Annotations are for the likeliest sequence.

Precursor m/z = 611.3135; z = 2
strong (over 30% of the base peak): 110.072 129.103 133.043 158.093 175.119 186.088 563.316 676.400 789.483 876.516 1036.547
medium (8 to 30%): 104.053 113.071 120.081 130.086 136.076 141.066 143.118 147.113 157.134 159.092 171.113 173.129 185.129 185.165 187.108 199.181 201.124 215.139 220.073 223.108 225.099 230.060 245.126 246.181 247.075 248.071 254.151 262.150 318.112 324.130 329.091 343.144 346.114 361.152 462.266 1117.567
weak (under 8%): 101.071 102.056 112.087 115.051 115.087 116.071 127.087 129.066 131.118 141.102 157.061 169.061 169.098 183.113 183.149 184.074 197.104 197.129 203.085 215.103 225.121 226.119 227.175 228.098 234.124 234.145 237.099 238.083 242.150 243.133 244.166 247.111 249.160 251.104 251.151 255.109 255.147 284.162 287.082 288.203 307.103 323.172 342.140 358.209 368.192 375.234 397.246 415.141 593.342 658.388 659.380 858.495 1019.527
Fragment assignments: [(676.400, "y(6)+"), (158.093, "a(2)+"), (876.516, "y(8)+"), (563.316, "y(5)+"), (133.043, "immonium C(cam)"), (1036.547, "y(9)+"), (186.088, "b(2)+"), (789.483, "y(7)+"), (175.119, "y(1)+"), (462.266, "y(4)+"), (346.114, "b(3)+"), (343.144, "int(C[Carbamidomethyl]SI-H2O)"), (245.126, "y(2)-NH3+"), (220.073, "int(C[Carbamidomethyl]S-CO)"), (173.129, "int(SI-CO)"), (201.124, "int(SI)"), (262.150, "y(2)+"), (329.091, "b(3)-NH3+"), (361.152, "int(C[Carbamidomethyl]SI)"), (248.071, "int(C[Carbamidomethyl]S)"), (199.181, "int(IL-CO)"), (230.060, "int(C[Carbamidomethyl]S-H2O)"), (215.139, "int(LT)"), (197.129, "int(LT-H2O)"), (183.113, "int(SI-H2O)"), (658.388, "y(6)-H2O+"), (659.380, "y(6)-NH3+"), (858.495, "y(8)-H2O+"), (375.234, "y(3)+"), (415.141, "b(4)-H2O+"), (227.175, "int(IL)"), (112.087, "immonium R-NH3"), (358.209, "y(3)-NH3+"), (169.061, "b(2)-NH3+"), (1019.527, "y(9)-NH3+")]
Peptide matches:
1. NAC[Carbamidomethyl]SILTSISR, secure
Modifications: carbamidomethylation on C3 | Chemical formula: C49H88N16O18S | Calculated monoisotopic mass: 1220.6183 Da | Cleavages seen: 9 of 10 | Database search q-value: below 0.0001 | Protein: Uridine nucleosidase Urh1 (NCU02055, Q7SDE3) | Residues: 54-64 | Taxon: Neurospora crassa | Neutral mass: 1220.612 Da

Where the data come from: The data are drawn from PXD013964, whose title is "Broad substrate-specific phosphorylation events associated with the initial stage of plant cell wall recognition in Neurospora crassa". This sample is of Neurospora crassa origin. The sample: strain: FGSC 2489; genotype: wild type; medium: Vogel's salts, pre-grown on 2% sucrose; treatment: D-galacturonic acid + L-rhamnose; dose: 1 mM each; time: 2 minute. Proteins were digested with trypsin. Source instrument: Q Exactive.